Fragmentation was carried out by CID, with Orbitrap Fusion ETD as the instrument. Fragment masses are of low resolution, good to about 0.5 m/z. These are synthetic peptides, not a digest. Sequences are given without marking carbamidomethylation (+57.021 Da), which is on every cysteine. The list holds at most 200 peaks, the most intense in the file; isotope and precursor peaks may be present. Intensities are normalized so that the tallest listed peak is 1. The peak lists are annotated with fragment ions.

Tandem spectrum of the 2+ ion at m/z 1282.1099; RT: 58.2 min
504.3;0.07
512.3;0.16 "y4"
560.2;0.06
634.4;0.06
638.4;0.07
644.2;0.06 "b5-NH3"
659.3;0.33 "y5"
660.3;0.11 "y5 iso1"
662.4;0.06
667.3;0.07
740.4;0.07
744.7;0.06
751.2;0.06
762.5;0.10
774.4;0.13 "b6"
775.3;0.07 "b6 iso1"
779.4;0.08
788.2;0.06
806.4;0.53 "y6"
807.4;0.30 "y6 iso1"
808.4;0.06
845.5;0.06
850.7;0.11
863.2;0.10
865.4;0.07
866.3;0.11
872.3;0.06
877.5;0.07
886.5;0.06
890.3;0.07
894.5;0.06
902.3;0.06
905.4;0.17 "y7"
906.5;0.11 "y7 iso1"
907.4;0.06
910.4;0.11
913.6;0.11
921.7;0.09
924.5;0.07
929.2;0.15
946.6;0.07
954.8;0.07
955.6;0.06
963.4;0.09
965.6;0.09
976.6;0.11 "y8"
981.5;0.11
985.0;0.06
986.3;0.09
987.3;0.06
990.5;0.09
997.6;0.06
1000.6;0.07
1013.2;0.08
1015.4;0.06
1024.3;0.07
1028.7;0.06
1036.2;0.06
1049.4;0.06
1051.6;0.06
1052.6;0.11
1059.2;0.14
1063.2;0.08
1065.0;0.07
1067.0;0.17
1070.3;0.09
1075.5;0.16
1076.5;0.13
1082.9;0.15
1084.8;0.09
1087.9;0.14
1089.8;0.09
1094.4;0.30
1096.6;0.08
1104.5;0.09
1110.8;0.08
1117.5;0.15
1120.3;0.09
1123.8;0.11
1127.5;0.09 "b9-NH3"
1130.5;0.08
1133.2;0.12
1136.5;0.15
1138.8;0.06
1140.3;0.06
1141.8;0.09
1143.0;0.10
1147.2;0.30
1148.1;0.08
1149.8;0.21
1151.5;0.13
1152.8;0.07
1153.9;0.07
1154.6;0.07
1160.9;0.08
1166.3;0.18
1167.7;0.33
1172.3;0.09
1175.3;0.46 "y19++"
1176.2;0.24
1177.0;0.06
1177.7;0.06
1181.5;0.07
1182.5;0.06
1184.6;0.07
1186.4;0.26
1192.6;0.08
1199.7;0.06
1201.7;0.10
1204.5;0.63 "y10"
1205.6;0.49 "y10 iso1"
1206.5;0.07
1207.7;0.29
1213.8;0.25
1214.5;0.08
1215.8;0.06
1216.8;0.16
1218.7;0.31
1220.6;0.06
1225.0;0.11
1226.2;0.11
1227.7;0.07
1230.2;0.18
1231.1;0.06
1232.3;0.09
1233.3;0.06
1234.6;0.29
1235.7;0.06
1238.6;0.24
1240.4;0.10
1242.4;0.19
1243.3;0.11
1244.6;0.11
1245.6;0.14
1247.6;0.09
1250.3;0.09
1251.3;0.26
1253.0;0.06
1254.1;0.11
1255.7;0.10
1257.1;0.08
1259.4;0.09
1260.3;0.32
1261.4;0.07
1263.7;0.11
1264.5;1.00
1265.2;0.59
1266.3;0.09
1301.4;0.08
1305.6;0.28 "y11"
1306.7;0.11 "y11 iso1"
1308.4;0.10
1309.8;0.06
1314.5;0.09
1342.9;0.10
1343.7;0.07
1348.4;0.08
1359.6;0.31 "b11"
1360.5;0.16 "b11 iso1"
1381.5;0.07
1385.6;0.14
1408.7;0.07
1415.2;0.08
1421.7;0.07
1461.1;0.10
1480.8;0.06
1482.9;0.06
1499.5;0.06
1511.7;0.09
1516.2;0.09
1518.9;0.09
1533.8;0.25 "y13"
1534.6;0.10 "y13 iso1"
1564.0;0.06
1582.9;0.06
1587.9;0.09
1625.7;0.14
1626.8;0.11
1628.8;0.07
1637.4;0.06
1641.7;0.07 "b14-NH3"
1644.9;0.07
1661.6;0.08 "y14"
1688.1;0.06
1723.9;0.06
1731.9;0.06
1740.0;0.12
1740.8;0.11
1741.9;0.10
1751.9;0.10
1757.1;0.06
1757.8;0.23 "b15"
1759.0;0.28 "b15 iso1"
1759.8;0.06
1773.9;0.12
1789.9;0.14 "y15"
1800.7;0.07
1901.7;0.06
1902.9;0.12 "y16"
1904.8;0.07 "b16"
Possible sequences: {"NVWFNIQQNNTPMAVFFDYSK": 0.99}
Mods: none
Monoisotopic mass: 2562.2002 Da
Backbone bonds with an ion: 12 of 20
Measured neutral mass: 2562.205 Da